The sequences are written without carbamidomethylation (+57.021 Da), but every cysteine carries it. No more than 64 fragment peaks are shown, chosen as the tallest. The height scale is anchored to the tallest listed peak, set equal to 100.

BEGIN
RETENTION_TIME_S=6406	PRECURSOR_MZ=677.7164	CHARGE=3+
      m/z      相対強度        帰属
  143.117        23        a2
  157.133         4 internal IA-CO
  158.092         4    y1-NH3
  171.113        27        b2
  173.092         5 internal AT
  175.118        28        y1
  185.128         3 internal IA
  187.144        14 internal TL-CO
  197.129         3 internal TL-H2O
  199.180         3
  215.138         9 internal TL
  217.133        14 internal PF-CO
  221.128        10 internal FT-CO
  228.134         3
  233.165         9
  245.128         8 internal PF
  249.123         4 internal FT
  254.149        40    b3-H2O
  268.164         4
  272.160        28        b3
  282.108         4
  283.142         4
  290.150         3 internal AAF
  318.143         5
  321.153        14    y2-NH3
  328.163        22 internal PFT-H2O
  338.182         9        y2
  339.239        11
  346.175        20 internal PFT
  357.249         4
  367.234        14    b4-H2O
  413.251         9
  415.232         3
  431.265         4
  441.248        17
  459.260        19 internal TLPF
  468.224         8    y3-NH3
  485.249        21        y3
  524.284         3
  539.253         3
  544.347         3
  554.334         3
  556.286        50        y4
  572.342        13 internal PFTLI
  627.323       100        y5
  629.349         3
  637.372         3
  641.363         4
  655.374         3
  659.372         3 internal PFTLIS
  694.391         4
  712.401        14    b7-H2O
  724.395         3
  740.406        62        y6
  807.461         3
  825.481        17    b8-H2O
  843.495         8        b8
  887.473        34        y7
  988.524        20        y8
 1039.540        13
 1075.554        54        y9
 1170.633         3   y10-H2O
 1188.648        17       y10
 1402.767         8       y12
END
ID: VATLPFTLISTFIAAFYR (0.99)
Mods: none
Theoretical neutral mass: 2030.1241 Da
Error: +1.6 ppm
Share of listed intensity explained: 85%
Cleavages seen: 13 of 17
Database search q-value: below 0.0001
Protein's organism: Phaeodactylum tricornutum
Neutral mass: 2030.127 Da
Residues whose order the peaks leave open: V1-A2, L4-F6, T7-L8

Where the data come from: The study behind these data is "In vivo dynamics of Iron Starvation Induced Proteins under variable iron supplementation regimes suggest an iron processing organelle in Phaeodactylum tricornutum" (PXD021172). Organism of origin: Phaeodactylum tricornutum. Experimental condition: material: cells. The peptides come from proteins digested with trypsin. Spectra from Q Exactive Plus.